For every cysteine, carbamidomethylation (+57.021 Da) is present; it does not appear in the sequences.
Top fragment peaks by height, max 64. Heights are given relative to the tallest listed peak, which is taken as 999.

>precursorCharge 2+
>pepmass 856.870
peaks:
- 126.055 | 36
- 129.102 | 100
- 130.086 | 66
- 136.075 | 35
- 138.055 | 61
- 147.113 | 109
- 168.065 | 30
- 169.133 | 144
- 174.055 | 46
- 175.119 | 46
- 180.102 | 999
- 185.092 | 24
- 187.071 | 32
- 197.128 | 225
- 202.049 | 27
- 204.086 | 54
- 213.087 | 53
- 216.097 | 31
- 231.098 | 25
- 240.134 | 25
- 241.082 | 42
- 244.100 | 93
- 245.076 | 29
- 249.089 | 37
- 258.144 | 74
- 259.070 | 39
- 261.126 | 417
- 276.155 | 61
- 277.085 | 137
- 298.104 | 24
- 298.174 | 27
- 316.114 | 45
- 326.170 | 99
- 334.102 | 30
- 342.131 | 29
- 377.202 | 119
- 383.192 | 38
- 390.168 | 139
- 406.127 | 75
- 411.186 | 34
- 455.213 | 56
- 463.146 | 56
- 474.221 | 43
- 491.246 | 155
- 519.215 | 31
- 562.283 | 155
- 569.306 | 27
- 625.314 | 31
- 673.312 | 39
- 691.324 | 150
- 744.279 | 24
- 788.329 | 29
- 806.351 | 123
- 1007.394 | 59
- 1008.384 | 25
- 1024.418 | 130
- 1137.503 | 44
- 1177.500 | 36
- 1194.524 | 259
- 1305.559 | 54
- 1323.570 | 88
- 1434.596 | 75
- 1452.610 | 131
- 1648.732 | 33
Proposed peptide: LM[Oxidation]EEGLW[Dioxidation]DEANTEK
Assignment confidence: probable
PTMs: oxidation on M2 and dioxidation on W7; Calculated monoisotopic mass: 1711.7247 Da; Bonds covered: 12 of 13; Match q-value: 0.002; Residues whose order the peaks leave open: L1-M2
Fragment assignments: 147.113: y1, 276.155: y2, 377.202: y3, 491.246: y4, 562.283: y5, 691.324: y6, 806.351: y7, 1024.418: y8, 1137.503: y9, 1194.524: y10, 1323.570: y11, 1452.610: y12, 261.126: b2, 390.168: b3, 519.215: b4, 129.102: y1-H2O, 130.086: y1-NH3, 258.144: y2-H2O, 474.221: y4-NH3, 673.312: y6-H2O, 1007.394: y8-NH3, 1177.500: y10-NH3, 1305.559: y11-H2O, 1434.596: y12-H2O, 197.128: b2-CH4SO, 326.170: b3-CH4SO, 455.213: b4-CH4SO, 625.314: b6-CH4SO, 187.071: int EG, 213.087: int TE-H2O, 216.097: int NT, 231.098: int TE, 245.076: int DE, 249.089: int M[Oxidation]E-CO, 277.085: int M[Oxidation]E, 298.104: int EEG-H2O, 316.114: int EEG, 334.102: int W[Dioxidation]D, 406.127: int M[Oxidation]EE, 463.146: int W[Dioxidation]DE

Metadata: The study's record names Spodoptera frugiperda and Trichoplusia ni. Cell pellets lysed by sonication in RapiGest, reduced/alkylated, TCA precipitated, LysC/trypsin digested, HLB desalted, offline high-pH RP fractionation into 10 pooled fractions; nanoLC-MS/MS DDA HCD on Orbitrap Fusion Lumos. The sample: strain: Sf21; material: cells; extract: tryptic peptides, high pH reversed-phase prefractionated; method: MaxQuant Andromeda peak list, HCD FTMS. Protein cleavage by trypsin. Peaks come from MaxQuant's processed lists, in which most multiply charged fragments are given as 1+.